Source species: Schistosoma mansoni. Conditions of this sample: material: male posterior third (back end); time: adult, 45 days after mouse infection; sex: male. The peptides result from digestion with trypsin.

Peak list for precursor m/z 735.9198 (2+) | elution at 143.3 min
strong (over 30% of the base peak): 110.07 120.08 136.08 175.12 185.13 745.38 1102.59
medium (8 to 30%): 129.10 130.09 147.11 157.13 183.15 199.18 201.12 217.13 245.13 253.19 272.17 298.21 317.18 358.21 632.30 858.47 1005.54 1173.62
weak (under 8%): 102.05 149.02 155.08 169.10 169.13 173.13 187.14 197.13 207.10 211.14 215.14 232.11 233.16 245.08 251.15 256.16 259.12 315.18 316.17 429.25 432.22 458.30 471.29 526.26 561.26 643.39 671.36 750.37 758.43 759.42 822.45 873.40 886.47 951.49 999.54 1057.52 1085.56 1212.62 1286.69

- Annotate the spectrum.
  175.12 (y1) | 432.22 (y3) | 561.26 (y4) | 632.30 (y5) | 745.38 (y6) | 858.47 (y7) | 1005.54 (y8) | 1102.59 (y9) | 1173.62 (y10) | 1286.69 (y11) | 185.13 (b2) | 298.21 (b3) | 1085.56 (y9-17) | 157.13 (a2) | 169.10 (int AP) | 217.13 (int PF-28) | 245.13 (int PF) | 256.16 (int ALA) | 316.17 (int APF) | 358.21 (int PFI) | 471.29 (int PFII) | 102.05 (Imm-E) | 120.08 (Imm-F)

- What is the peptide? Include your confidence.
  IALAPFIIAEQER 99%

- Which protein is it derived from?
  NADH dehydrogenase [ubiquinone] 1 alpha subcomplex subunit 13 (G4LXG8), residues 67 to 79.

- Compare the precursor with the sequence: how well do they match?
  Compared with the calculated m/z (735.9194), the error amounts to +0.6 ppm.